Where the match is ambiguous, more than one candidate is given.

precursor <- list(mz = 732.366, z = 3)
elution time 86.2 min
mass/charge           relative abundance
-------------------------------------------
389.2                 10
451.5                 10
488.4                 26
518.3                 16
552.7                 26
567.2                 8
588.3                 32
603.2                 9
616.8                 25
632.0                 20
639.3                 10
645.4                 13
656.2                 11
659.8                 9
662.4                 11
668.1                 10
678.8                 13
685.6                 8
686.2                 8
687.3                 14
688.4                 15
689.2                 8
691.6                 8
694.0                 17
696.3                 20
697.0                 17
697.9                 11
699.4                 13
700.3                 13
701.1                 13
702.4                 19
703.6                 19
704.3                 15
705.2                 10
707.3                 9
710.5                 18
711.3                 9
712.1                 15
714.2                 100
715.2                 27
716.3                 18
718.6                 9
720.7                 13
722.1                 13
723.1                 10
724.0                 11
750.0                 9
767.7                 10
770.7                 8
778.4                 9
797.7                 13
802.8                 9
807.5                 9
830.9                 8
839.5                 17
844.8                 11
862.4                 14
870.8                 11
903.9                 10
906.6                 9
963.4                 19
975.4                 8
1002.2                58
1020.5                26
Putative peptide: (tmtpro)-DLEEALEAGGC(cam)DLETLR (very strong, 99%)
Formula: C85[13C]7H152N22[15N]2O35S
Theoretical neutral mass: 2194.0748 Da
Organism: Homo sapiens
Explained peaks: 389.2 [y(3)]; 518.3 [y(4)]; 588.3 [b(8)++]; 616.8 [b(9)++]; 662.4 [b(3)]; 839.5 [b(13)++]; 862.4 [b(5)]; 903.9 [b(14)++]; 906.6 [y(7)]; 963.4 [y(8)]; 975.4 [b(6)]; 1002.2 [b(16)-H2O++]; 1020.5 [y(9)]

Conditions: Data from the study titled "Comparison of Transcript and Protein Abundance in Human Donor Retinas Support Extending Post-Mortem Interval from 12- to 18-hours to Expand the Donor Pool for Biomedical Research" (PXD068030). The analysed material came from Homo sapiens. Recorded for this sample: material: retina (macular punch inferior to fovea); mixed in multiplex: post-mortem interval 12 h and 18 h, 7 donors; fraction: high pH fraction 17% acetonitrile. Proteolysis: trypsin. Mass spectrometer Orbitrap Eclipse, fragmentation CID. Fragments were measured at unit resolution, so match them within 0.5 m/z.